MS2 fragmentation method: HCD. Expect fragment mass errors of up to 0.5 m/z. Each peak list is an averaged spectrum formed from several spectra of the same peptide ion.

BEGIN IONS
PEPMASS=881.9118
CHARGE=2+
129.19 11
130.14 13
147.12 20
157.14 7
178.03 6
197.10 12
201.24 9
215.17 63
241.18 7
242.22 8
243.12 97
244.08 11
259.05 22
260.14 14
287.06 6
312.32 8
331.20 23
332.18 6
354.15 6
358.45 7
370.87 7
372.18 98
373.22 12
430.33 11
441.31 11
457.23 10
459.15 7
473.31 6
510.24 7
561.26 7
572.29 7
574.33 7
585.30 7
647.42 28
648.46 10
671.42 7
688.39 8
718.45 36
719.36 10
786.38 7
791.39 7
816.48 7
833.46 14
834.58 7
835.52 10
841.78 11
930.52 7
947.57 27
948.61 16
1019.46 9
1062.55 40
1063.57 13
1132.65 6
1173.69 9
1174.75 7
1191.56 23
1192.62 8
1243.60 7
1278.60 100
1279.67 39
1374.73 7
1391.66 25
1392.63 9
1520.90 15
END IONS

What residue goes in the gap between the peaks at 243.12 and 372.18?
A gap of 129.06 fits glutamate (E), residue mass 129.04.

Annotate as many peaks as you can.
y12 (1278.60), b3 (372.18), b2 (243.12), a2 (215.17), y10 (1062.55), y12 isotope (1279.67), y7 (718.45), y6 (647.42), y9 (947.57), y13 (1391.66), y11 (1191.56), y3 (331.20), y1 (147.12), y9 isotope (948.61), y14 (1520.90), y8 (833.46), y1-NH3 (130.14), y10 isotope (1063.57), b3 isotope (373.22), y4 (430.33), y1-H2O (129.19), a4 (457.23), y7 isotope (719.36), y6 isotope (648.46), y13 isotope (1392.63), b11 or y11-H2O (1173.69), y11 isotope (1192.62), y2-H2O (242.22), b5 (572.29), y13-NH3 (1374.73), y8 isotope (834.58), b3-H2O (354.15)

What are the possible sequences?
IEEISEDNDAGC(cam)VAIK
Match confidence: 0.99
Other possibilities: none in contention

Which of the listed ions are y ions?
y1, y3, y4, y6, y7, y8, y9, y10, y11, y12, y13 and y14.

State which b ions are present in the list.
b2, b3 and b5.

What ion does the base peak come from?
m/z 1278.60 is due to y12, that is, the last 12 residues (SEDNDAGCVAIK), charge 1+.

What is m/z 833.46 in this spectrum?
m/z 833.46 is labelled y8, which refers to the last 8 residues (DAGCVAIK), charge 1+.